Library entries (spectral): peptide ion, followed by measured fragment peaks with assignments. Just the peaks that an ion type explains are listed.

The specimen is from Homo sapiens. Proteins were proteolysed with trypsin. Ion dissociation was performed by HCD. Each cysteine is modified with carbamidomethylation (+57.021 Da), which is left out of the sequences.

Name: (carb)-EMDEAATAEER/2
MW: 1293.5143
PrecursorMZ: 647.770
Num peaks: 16
102.06 49 E immonium
104.05 20 M immonium
145.06 38 a1
173.06 100 b1
175.12 34 y1
245.08 14 internal DE
247.07 14 internal MD
304.16 15 y2
376.12 20 internal MDE
433.20 12 y3
504.25 11 y4
548.16 14 b4
605.29 41 y5
676.32 54 y6
747.36 47 y7
876.40 16 y8
Estimated confidence: 90%

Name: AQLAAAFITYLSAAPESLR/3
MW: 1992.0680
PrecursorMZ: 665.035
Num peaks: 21
101.07 16 Q immonium
102.06 8 E immonium
120.08 59 F immonium
136.08 73 Y immonium
175.12 25 y1
183.08 16 b2-17
200.10 70 b2
256.16 9 internal LAA
301.17 24 y5^2
313.19 22 b3
327.20 7 internal LAAA
384.22 19 b4
455.26 6 b5
601.33 89 y5
672.37 55 y6
743.40 47 y7
830.44 100 y8
869.49 17 b9-18
943.51 39 y9
1106.58 9 y10
1207.63 15 y11
Estimated confidence: 99%

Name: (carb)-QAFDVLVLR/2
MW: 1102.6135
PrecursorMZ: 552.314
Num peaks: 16
144.08 16 a1
172.07 52 b1
175.12 20 y1
226.08 15 b2-17
243.11 30 b2
263.10 4 internal FD
288.20 17 y2
370.25 5 y3-17
373.15 16 b3-17
387.27 24 y3
488.18 9 b4-17
500.36 52 y4
599.42 54 y5
714.45 100 y6
861.52 66 y7
932.56 88 y8
Estimated confidence: 99%